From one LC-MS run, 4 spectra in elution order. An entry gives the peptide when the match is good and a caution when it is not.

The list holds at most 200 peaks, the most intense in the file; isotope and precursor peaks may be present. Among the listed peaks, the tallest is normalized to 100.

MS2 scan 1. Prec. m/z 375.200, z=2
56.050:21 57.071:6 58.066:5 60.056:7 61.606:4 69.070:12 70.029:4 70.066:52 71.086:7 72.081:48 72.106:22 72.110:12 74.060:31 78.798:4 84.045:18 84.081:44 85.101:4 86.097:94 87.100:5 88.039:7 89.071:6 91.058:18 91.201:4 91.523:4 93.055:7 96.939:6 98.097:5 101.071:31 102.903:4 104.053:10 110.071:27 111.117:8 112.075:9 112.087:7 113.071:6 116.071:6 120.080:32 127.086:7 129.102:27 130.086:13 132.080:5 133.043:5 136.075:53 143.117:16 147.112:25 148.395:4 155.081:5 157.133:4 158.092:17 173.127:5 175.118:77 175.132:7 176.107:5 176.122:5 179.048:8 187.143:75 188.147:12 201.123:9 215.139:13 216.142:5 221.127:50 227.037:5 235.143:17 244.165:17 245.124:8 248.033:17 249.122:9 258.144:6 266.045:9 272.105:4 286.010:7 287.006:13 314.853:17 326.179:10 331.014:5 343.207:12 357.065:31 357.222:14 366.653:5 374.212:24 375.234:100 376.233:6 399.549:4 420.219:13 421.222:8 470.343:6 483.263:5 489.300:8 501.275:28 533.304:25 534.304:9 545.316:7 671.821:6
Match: unknown

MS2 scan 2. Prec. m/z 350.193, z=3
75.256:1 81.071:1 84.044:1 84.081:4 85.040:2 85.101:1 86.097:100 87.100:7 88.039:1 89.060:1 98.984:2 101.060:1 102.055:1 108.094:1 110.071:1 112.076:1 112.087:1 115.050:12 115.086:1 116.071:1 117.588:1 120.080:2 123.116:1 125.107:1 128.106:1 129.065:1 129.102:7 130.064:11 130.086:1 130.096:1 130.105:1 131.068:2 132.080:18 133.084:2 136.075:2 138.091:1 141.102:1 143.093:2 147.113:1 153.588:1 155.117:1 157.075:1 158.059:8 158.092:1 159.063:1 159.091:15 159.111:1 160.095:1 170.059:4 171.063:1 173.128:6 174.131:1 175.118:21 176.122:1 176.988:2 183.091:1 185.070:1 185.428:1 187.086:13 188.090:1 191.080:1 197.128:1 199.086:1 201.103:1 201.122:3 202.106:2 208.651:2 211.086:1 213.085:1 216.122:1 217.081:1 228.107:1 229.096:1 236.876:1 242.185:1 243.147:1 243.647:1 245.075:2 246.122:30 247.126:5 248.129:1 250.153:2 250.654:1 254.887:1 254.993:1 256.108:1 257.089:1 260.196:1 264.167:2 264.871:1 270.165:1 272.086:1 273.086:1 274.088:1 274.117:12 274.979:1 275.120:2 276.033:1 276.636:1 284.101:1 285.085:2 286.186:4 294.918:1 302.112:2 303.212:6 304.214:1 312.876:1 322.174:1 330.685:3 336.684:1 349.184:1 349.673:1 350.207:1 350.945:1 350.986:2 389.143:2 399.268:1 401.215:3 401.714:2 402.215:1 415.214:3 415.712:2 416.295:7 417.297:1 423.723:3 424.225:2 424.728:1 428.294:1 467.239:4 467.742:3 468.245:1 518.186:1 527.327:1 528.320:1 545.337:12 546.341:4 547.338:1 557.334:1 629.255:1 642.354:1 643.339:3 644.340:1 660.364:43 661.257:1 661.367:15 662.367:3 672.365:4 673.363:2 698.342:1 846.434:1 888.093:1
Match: none found

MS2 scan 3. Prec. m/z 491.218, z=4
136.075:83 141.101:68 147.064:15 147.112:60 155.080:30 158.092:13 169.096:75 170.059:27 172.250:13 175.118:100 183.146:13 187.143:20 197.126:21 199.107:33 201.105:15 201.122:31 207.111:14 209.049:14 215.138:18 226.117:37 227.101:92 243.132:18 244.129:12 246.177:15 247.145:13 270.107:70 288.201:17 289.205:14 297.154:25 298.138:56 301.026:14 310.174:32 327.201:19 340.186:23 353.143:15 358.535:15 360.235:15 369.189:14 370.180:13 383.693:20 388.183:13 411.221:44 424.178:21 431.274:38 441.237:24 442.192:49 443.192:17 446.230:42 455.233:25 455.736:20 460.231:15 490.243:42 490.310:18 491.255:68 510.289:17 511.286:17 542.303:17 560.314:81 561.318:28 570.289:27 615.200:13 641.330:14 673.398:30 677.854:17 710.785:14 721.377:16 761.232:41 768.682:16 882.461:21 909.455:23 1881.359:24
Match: unassigned

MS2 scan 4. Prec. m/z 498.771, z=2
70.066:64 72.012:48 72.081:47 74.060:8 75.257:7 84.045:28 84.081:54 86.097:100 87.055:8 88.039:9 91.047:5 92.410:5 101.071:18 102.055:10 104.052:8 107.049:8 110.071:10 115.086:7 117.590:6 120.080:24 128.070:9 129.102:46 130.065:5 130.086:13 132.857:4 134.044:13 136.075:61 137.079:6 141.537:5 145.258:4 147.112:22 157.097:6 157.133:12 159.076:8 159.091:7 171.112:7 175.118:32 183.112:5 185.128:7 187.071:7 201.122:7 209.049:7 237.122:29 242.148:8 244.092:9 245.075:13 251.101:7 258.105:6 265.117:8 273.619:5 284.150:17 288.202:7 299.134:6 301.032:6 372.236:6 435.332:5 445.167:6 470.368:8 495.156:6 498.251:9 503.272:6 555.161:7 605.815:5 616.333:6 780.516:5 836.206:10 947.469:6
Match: unknown

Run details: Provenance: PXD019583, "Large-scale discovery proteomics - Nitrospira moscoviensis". The sample analysed here came from Nitrospira moscoviensis. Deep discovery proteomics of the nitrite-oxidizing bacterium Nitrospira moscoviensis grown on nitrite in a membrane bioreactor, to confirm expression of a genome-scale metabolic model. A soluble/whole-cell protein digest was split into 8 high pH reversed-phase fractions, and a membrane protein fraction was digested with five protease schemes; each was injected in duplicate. Sample conditions: run type: fraction series; strain: M-1; genome: NZ_CP011801.1; material: cells; medium: NOB mineral salts medium with nitrite; setting: membrane bioreactor, steady state; extract: soluble protein fraction, high pH reversed-phase fractionated; fraction: high pH fraction 3. The proteins were cleaved with trypsin. The peptides were measured on Q Exactive.